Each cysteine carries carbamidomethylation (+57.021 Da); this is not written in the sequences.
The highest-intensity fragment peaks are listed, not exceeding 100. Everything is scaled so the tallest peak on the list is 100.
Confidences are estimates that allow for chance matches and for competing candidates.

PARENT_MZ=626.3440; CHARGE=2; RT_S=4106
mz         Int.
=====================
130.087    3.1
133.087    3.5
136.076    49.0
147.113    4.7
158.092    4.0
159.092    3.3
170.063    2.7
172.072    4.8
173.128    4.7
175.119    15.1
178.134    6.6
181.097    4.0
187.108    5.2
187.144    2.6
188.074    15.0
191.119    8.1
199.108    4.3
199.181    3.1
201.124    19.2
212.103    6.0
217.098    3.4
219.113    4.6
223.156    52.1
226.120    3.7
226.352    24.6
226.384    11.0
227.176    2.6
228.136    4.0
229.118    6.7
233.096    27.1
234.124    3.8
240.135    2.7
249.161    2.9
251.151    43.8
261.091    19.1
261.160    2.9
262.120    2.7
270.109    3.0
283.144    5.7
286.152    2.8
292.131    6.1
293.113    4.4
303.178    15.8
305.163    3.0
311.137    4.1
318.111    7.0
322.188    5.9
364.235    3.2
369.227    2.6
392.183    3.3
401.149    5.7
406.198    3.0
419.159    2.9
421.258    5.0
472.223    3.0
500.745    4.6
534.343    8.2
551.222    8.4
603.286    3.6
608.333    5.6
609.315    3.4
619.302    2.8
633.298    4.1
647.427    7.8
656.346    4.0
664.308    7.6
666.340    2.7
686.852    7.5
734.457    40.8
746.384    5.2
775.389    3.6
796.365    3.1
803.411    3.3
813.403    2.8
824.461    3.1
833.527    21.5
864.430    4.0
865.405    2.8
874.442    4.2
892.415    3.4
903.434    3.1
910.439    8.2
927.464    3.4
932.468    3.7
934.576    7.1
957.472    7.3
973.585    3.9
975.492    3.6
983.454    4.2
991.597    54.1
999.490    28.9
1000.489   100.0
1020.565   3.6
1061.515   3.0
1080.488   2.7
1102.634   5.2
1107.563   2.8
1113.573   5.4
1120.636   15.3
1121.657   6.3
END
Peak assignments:
175.12 → y1
322.19 → y2
421.26 → y3
534.34 → y4
647.43 → y5
734.46 → y6
833.53 → y7
934.58 → y8
991.60 → y9
1120.64 → y10
261.09 → b2
318.11 → b3
419.16 → b4
158.09 → y1-NH3
305.16 → y2-NH3
973.59 → y9-H2O
1102.63 → y10-H2O
401.15 → b4-H2O
233.10 → a2
Top hit: MEGTVSLLVFR
Reliability: 0.99
Modifications: none; Formula: C56H94N14O16S; Theoretical neutral mass: 1250.6693 Da; Precursor mass error: +3.3 ppm; Intensity explained: 28%; Backbone bonds with an ion: 10 of 10; Organism: Homo sapiens; Neutral mass: 1250.673 Da; Order not shown by the fragments: none

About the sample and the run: The sample derives from Homo sapiens. Conditions of this sample: strain: MCF7; material: cells; extract: pan-14-3-3 immunoprecipitation. Peptides were generated by digestion with trypsin. The peptide ions were fragmented by HCD; the mass spectrometer was Orbitrap Exploris 480.